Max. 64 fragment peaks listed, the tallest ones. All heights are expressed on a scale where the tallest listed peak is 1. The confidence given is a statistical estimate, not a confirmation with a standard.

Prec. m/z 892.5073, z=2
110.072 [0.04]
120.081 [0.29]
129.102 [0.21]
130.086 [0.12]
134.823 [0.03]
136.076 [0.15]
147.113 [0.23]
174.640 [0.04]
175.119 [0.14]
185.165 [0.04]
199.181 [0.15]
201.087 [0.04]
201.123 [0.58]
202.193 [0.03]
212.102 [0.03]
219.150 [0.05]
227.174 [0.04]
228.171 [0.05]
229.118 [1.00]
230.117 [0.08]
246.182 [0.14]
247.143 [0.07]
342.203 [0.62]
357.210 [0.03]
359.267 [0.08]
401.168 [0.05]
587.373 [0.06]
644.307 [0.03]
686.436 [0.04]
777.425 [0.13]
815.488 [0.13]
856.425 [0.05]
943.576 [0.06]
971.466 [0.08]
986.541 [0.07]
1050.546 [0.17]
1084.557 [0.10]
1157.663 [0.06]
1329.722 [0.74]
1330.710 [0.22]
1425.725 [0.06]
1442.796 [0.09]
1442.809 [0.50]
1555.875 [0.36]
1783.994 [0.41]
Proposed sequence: DIIIGDDVKEVLDIVK (confidence 0.99)
Molecular formula: C80H138N18O27 | Precursor error: +1.2 ppm | Explained intensity: 74% | Bond coverage: 11 of 15 | Precursor neutral mass: 1783.000 Da
Peak labels:
ion	m/z
b2	229.118
y12	1329.722
b3	342.203
a2	201.123
y13	1442.809
prec	1783.994
y14	1555.875
y1	147.113
y1-H2O	129.102
internal II-CO	199.181
y2	246.182
y7	815.488
y1-NH3	130.086
y3	359.267
b13	1425.725
y5	587.373
y10	1157.663
y8	943.576
y2-H2O	228.171
internal IGDD	401.168
y6	686.436
internal II	227.174
internal VKE	357.210

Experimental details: This sample is of Trypanosoma brucei origin. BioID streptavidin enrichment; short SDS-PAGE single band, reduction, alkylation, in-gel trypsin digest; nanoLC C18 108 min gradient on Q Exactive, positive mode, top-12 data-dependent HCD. Experimental condition: material: cells; time: bloodstream form. The digesting enzyme was trypsin. Recorded on Q Exactive. Fragment peaks have been charge-reduced to 1+ wherever their charge could be determined.